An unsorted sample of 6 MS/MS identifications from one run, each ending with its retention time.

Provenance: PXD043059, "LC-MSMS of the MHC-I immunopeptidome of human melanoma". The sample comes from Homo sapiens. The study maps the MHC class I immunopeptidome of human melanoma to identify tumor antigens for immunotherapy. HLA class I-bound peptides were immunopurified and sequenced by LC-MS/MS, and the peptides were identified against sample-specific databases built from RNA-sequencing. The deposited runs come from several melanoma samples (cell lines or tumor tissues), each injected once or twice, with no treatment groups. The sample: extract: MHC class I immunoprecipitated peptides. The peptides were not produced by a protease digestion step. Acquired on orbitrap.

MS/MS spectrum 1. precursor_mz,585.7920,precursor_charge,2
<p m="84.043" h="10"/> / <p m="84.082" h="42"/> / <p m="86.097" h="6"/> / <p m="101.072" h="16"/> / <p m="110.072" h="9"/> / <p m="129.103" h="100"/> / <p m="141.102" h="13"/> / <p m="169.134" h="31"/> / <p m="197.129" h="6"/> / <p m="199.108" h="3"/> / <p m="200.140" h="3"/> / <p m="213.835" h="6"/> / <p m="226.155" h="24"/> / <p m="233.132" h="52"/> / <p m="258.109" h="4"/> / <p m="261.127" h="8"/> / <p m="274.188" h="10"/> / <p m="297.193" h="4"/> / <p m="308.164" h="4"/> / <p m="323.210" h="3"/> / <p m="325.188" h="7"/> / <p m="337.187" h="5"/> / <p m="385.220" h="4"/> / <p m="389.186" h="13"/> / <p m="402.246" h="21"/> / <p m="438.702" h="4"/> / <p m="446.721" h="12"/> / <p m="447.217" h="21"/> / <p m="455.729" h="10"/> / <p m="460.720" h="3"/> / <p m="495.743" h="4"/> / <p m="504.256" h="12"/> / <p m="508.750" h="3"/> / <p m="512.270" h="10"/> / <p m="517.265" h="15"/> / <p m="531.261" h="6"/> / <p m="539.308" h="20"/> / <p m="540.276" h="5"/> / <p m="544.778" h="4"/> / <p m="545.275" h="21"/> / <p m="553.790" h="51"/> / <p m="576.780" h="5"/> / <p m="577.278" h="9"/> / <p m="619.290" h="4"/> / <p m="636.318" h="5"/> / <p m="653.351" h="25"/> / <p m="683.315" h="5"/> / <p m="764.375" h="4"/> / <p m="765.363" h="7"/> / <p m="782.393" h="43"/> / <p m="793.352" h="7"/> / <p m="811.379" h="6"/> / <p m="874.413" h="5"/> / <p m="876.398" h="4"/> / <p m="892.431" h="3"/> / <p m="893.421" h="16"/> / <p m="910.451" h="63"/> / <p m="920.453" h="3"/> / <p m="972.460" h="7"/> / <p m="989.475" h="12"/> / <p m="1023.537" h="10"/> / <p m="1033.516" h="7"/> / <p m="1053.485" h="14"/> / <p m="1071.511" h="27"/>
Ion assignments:
274.188	y2
402.246	y3
539.308	y4
653.351	y5
782.393	y6
910.451	y7
455.729	y7(2+)
1023.537	y8
512.270	y8(2+)
261.127	b2
389.186	b3
1053.485	b8
385.220	y3-NH3
636.318	y5-NH3
764.375	y6-H2O
765.363	y6-NH3
893.421	y7-NH3
446.721	y7-H2O(2+)
447.217	y7-NH3(2+)
197.129	b2-CH4SO
325.188	b3-CH4SO
233.132	a2
553.790	p-CH4SO(2+)
576.780	p-H2O(2+)
577.278	p-NH3(2+)
258.109	internal-QE
84.043	immonium E-H2O
86.097	immonium L/I
101.072	immonium Q
110.072	immonium H
Suggested sequence: M[Oxidation]LQENHQRV (confident)
RT: 23.1 min

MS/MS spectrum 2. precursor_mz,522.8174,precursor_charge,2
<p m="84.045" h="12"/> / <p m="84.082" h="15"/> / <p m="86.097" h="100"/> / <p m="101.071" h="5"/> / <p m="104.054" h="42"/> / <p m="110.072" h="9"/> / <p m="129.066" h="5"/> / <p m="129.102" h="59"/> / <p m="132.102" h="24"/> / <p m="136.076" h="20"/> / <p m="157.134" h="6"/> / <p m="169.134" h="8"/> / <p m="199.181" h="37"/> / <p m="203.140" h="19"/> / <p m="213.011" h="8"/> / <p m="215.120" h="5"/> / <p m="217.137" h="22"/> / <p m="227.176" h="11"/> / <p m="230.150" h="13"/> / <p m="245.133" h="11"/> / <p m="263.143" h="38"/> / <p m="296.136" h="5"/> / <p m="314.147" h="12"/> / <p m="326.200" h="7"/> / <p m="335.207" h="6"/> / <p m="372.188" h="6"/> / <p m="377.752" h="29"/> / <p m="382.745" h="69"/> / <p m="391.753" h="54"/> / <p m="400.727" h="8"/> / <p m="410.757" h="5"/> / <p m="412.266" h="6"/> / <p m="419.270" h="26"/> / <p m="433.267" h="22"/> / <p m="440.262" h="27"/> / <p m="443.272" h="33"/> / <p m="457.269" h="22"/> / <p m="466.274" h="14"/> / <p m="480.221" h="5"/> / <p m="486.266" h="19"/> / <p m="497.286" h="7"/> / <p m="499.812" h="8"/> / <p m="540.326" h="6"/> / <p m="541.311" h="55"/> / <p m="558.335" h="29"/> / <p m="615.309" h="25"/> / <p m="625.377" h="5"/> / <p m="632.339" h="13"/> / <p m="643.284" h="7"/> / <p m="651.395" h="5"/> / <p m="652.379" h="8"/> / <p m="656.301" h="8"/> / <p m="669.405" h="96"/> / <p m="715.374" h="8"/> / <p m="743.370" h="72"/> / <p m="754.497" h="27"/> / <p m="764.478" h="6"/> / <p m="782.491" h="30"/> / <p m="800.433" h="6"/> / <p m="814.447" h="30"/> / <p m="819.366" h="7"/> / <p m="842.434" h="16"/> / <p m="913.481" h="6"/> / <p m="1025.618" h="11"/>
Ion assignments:
132.102	y1
263.143	y2
440.262	b4
541.311	b5
669.405	b6
335.207	b6(2+)
782.491	b7
391.753	b7(2+)
457.269	b8(2+)
245.133	y2-H2O
651.395	b6-H2O
652.379	b6-NH3
326.200	b6-H2O(2+)
764.478	b7-H2O
382.745	b7-H2O(2+)
412.266	a4
754.497	a7
230.150	internal-TK
84.082	immonium K-NH3
86.097	immonium L/I
104.054	immonium M
Suggested sequence: RSPVTKIML (probable) / DVRIGKLML (unlikely)
The evidence is split between these peptides.
RT: 57.2 min

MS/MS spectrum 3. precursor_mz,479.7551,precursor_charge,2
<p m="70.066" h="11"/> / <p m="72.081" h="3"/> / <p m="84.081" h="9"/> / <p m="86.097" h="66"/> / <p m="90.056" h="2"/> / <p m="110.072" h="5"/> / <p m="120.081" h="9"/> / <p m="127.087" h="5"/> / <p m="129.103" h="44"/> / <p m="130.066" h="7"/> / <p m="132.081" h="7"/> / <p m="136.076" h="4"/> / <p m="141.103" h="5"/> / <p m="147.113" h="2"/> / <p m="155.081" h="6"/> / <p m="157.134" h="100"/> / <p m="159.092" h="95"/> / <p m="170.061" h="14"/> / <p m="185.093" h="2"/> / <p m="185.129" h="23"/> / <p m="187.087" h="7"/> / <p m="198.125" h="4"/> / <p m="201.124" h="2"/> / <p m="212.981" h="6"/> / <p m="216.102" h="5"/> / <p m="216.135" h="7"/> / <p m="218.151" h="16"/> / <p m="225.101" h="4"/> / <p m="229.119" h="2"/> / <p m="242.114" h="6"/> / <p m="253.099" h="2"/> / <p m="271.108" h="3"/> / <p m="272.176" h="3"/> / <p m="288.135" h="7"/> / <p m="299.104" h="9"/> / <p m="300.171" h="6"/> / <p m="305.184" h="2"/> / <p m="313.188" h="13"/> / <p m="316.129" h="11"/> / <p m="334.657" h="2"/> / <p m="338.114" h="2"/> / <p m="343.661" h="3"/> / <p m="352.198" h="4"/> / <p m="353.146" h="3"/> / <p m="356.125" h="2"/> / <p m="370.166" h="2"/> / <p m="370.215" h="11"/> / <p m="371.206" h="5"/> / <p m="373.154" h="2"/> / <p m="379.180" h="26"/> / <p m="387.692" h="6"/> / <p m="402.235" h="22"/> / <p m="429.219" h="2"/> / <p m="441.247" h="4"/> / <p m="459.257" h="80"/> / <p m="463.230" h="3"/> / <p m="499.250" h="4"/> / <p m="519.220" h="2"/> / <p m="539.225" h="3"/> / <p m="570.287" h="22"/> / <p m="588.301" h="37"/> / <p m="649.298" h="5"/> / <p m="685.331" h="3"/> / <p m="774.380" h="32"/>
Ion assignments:
90.056	y1
218.151	y2
305.184	y3
402.235	y4
459.257	y5
588.301	y6
774.380	y7
387.692	y7(2+)
185.129	b2
371.206	b3
201.124	y2-NH3
441.247	y5-H2O
570.287	y6-H2O
379.180	y7-NH3(2+)
157.134	a2
127.087	internal-GP-CO
155.081	internal-GP
185.093	internal-PS
198.125	internal-SK-H2O
216.135	internal-SK
242.114	internal-GPS
272.176	internal-LW-CO
288.135	internal-WE-CO
300.171	internal-LW
313.188	internal-PSK
316.129	internal-WE
373.154	internal-WEG
70.066	immonium P
84.081	immonium K-NH3
86.097	immonium L/I
159.092	immonium W
Suggested sequence: ALWEGPSKA (confident)
RT: 54.5 min

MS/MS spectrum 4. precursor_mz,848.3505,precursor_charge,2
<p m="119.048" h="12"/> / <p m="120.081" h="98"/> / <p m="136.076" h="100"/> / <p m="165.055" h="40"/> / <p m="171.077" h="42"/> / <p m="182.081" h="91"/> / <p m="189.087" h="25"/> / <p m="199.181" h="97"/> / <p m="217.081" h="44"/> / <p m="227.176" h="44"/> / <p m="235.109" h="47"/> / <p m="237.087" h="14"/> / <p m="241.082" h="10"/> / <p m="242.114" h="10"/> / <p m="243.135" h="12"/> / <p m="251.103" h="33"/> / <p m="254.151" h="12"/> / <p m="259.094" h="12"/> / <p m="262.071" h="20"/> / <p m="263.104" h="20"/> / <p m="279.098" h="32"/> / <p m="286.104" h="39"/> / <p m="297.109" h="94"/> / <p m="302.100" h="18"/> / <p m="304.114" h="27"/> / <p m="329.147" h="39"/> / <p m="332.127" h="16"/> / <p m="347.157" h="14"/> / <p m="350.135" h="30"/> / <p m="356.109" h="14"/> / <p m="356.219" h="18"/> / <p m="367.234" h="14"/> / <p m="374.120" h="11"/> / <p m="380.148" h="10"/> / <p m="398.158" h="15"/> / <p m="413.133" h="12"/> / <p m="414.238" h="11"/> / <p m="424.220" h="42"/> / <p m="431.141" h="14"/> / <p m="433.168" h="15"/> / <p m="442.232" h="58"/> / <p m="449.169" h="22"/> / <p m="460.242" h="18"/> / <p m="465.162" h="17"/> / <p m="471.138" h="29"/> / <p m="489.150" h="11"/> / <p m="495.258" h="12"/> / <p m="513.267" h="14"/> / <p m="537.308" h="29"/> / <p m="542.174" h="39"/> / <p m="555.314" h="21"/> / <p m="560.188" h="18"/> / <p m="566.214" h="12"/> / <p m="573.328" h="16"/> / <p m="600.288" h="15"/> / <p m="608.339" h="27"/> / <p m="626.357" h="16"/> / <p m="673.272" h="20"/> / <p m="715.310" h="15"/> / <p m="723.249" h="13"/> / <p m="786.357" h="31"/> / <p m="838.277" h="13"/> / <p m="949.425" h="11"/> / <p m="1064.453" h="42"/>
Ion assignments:
182.081	y1
297.109	y2
398.158	y3
227.176	b2
356.219	b3
600.288	b5
715.310	b6
786.357	b7
949.425	b8
1064.453	b9
279.098	y2-H2O
380.148	y3-H2O
199.181	a2
286.104	internal-STD-H2O
302.100	internal-DDA
304.114	internal-STD
350.135	internal-DAY
356.109	internal-EED-H2O
374.120	internal-EED
431.141	internal-EDDA
465.162	internal-DDAY
489.150	internal-EEDD
120.081	immonium F
136.076	immonium Y
Suggested sequence: IIEEDDAYDFSTDY (confident)
RT: 78.6 min

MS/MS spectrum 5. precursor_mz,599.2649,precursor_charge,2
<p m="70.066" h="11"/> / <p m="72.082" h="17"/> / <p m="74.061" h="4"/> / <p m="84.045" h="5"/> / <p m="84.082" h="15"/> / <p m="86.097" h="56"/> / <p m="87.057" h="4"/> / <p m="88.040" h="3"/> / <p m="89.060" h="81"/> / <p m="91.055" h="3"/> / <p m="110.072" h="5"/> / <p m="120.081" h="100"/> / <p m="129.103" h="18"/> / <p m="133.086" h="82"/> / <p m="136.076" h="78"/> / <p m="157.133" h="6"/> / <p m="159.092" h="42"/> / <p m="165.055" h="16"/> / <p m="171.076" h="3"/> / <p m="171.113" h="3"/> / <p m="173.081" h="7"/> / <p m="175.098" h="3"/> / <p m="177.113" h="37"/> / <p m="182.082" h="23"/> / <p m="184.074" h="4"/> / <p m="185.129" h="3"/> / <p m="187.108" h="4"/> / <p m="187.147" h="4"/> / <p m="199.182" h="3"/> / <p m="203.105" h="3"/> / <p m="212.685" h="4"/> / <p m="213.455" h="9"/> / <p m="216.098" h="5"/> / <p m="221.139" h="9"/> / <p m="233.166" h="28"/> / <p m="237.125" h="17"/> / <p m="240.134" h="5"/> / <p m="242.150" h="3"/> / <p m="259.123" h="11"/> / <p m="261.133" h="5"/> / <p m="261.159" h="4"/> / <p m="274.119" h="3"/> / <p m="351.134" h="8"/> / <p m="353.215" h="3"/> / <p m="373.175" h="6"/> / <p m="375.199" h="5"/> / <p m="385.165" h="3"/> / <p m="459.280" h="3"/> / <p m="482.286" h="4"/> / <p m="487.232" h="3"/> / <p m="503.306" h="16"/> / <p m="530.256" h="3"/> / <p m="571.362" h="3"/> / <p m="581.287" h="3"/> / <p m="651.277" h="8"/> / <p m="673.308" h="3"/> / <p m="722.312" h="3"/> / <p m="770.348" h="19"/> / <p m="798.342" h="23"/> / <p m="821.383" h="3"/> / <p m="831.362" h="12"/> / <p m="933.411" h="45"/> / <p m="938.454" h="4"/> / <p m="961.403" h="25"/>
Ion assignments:
237.125	y2
933.411	y7
651.277	b5
798.342	b6
961.403	b7
770.348	a6
74.061	immonium T
88.040	immonium D
120.081	immonium F
136.076	immonium Y
Suggested sequence: YTDRDFYFA (probable)
RT: 70.9 min

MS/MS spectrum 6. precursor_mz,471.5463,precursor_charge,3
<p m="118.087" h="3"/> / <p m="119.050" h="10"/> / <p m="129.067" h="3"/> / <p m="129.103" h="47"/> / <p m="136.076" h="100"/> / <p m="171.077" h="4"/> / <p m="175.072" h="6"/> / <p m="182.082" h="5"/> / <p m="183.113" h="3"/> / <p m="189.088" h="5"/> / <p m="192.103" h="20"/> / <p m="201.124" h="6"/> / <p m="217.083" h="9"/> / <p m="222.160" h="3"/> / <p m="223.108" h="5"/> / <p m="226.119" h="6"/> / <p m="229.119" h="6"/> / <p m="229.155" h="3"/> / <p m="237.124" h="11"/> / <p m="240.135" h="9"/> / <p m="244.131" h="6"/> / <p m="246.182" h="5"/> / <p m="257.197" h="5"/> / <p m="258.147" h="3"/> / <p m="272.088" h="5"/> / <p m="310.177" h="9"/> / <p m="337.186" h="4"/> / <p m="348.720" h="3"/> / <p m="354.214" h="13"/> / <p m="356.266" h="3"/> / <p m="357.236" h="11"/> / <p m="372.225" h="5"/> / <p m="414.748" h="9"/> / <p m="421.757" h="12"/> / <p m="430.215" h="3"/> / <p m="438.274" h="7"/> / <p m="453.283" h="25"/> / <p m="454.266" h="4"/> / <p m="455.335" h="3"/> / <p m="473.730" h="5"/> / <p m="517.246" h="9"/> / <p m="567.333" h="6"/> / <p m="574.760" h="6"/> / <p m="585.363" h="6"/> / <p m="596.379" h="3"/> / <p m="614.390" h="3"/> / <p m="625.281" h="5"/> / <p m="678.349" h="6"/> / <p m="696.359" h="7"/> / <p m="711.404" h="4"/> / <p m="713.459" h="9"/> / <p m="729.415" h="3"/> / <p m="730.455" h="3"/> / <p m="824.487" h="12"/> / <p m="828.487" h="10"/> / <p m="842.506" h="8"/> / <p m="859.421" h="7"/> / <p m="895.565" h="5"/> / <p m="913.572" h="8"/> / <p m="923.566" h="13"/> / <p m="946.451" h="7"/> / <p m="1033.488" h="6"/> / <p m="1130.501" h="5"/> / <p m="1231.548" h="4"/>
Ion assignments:
182.082	y1
310.177	y2
438.274	y3
696.359	y5
859.421	y6
430.215	y6(2+)
946.451	y7
473.730	y7(2+)
1033.488	y8
517.246	y8(2+)
574.760	y9(2+)
625.281	y10(2+)
1231.548	b10
678.349	y5-H2O
1130.501	y9-H2O
237.124	a2
136.076	immonium Y
Suggested sequence: YTDSSYEEKKY (confident)
RT: 31.9 min